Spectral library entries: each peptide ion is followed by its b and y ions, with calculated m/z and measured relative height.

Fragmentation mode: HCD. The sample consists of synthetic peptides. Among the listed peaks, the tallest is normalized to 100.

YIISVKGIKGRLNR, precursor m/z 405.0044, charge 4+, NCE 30
```
175.119=3 y1
277.155=7 b2
305.195=1 y8+++
308.188=1 y5++
347.893=9 y9+++
372.235=4 y6++
380.916=10 y10+++
409.926=52 y11+++
428.777=4 y7++
447.621=78 y12+++
457.288=54 y8++
485.316=15 y13+++
521.336=53 y9++
570.870=29 y10++
614.386=100 y11++
670.928=6 y12++
```

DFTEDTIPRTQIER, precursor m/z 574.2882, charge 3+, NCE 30
```
175.119=11 y1
263.103=12 b2
364.150=3 b3
450.257=14 y7++
506.799=4 y8++
557.322=29 y9++
614.836=40 y10++
679.357=44 y11++
729.881=100 y12++
```

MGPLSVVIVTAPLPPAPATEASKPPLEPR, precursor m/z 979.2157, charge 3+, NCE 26
```
272.172=7 y2
399.206=3 b4
486.238=2 b5
585.307=5 b6
684.375=6 b7
696.878=1 y13++
708.404=10 y6
780.923=2 y15++
797.459=7 b8
829.449=100 y16++
885.991=3 y17++
896.527=5 b9
934.517=53 y18++
970.036=20 y19++
994.568=1 y9
997.575=2 b10
1020.560=17 y20++
1068.612=1 b11
1070.094=15 y21++
1126.636=12 y22++
1176.170=8 y23++
1225.704=2 y24++
1269.220=2 y25++
1392.748=7 y13
1560.838=3 y15
1657.891=9 y16
1868.028=2 y18
```